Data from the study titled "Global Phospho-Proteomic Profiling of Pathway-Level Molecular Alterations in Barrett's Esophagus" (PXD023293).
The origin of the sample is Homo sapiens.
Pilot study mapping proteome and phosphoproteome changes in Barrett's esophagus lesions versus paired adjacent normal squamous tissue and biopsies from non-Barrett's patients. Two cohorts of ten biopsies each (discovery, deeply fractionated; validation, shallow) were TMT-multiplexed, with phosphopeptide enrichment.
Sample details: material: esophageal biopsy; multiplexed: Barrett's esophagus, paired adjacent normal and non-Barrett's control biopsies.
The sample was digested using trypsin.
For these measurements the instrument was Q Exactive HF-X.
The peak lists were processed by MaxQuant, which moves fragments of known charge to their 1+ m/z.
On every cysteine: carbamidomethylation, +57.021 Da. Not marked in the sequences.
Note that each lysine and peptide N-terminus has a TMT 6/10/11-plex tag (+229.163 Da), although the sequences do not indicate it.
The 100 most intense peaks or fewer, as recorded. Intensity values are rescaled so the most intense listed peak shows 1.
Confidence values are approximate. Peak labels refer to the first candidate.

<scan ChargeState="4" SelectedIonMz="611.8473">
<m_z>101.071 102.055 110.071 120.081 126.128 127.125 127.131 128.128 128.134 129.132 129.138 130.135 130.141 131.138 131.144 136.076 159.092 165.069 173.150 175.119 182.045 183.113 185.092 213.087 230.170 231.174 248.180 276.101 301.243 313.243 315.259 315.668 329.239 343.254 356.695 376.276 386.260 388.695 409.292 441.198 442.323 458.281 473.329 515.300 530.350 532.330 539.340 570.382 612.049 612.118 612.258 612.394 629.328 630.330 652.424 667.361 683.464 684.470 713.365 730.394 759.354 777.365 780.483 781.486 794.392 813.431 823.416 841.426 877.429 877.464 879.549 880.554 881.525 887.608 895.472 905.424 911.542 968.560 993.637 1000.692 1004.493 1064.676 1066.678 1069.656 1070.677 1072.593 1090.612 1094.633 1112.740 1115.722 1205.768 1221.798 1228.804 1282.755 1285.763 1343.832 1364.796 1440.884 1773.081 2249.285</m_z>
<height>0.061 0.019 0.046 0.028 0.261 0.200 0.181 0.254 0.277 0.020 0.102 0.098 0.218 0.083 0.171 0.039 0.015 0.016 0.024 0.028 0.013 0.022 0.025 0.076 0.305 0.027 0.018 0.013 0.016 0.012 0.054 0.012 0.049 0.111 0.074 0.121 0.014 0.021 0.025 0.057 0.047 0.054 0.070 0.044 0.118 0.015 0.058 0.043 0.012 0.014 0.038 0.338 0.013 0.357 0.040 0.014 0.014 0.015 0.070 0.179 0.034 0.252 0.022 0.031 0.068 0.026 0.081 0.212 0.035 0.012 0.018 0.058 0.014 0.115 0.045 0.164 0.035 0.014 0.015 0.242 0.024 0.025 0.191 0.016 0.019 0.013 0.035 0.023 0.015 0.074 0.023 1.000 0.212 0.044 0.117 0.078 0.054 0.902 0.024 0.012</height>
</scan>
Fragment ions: 1440.88 = y9; 630.33 = b4; 230.17 = tag ion; 128.13 = reporter ion; 126.13 = reporter ion; 128.13 = reporter ion; 777.37 = b5; 1000.69 = y5; 130.14 = reporter ion; 841.43 = b6-CH4SO; 1228.80 = y7; 127.13 = reporter ion; 127.13 = reporter ion; 131.14 = reporter ion; 905.42 = b6; 376.28 = y1; 530.35 = y3; 887.61 = y4; 129.14 = reporter ion; 130.14 = reporter ion; 131.14 = reporter ion; 1343.83 = y8; 213.09 = PD internal; 1115.72 = y6; 473.33 = y2; 713.37 = b5-CH4SO; 101.07 = Imm-Q; 441.20 = PDLD internal; 458.28 = b2; 329.24 = b1; 515.30 = b3; 877.43 = a6; 911.54 = PDLDIK internal; 759.35 = b5-H2O; 231.17 = tag ion iso1; 185.09 = PD-CO internal; 1004.49 = b7; 129.13 = reporter ion; 102.06 = Imm-E; 301.24 = a1; 276.10 = M(ox)Q internal
Sequences that fit:
- VEGDM(ox)QVPDLDIKGPK (99%)
Modifications: oxidation on M5
Formula: C99[13C]12H185N22[15N]3O33S
Error: -0.0 ppm
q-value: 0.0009
From protein: Neuroblast differentiation-associated protein AHNAK (AHNAK, Q09666)
Location: 3898-3913
Order not fixed by the main ion series: none